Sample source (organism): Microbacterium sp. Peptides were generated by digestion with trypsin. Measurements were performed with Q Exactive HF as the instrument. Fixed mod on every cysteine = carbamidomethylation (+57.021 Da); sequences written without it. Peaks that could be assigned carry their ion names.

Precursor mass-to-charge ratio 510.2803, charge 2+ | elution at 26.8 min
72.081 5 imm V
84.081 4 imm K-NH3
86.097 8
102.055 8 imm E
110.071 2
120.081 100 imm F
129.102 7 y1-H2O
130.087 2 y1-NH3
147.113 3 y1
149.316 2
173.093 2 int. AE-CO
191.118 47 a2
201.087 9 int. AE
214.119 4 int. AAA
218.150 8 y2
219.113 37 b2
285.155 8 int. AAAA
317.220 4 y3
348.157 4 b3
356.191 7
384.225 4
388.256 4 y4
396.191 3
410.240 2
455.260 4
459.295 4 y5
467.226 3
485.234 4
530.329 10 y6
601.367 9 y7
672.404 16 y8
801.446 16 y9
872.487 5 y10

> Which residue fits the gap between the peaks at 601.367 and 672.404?
Gap 71.037: alanine (A), residue mass 71.037.

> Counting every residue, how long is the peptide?
The peptide has 11 residues.

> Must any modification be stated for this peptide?
Nope.

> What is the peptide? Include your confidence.
FAEAAAAAVAK 99%

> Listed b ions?
b2 and b3.

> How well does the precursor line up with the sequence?
The mass error is +1.3 ppm, as the calculated m/z is 510.2796.